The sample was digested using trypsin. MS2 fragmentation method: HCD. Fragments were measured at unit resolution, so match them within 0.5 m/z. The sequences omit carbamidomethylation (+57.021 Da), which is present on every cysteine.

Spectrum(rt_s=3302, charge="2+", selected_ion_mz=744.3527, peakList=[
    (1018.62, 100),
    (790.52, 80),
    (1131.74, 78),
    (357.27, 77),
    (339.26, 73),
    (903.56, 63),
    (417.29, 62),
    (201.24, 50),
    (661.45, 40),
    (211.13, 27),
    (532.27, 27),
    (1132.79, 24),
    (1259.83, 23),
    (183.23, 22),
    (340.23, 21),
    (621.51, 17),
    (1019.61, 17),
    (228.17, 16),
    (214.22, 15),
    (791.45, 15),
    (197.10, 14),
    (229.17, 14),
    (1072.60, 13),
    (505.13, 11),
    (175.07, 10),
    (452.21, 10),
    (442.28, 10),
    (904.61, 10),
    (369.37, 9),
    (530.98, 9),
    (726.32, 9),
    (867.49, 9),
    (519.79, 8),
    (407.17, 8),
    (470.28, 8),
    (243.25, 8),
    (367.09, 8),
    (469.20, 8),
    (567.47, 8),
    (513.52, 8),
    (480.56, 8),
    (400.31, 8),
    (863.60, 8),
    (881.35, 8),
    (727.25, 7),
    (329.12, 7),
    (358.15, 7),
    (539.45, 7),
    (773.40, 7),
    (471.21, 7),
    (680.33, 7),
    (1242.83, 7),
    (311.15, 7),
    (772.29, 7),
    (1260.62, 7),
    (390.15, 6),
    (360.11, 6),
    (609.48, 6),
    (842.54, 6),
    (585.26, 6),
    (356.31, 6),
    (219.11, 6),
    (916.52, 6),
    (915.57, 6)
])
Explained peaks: y1 175.07, y4 417.29, y5 532.27, y6 661.45, y7 790.52, y8 903.56, y9 1018.62, y10 1131.74, y11 1259.83, b3 357.27, b4 470.28, b5 585.26, y4-NH3 400.31, y7-NH3 773.40, y11-NH3 1242.83, y11-H2O^2+ 621.51, b2-H2O 211.13, b3-H2O 339.26, b5-H2O 567.47, a2 201.24, a3 329.12, a4 442.28, b4-H2O or y8^2+ 452.21, b3 M+1 358.15, y7 M+1 791.45, y8 M+1 904.61, y9 M+1 1019.61, y10 M+1 1132.79
Call: EVQLDIEEN[+0.9840]GGQR
Estimated confidence: secure
Formula: C60H98N18O26 | Cleavages seen: 9 of 12 | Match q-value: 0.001 | Organism: Deinococcus radiodurans | Observed mass: 1486.691 Da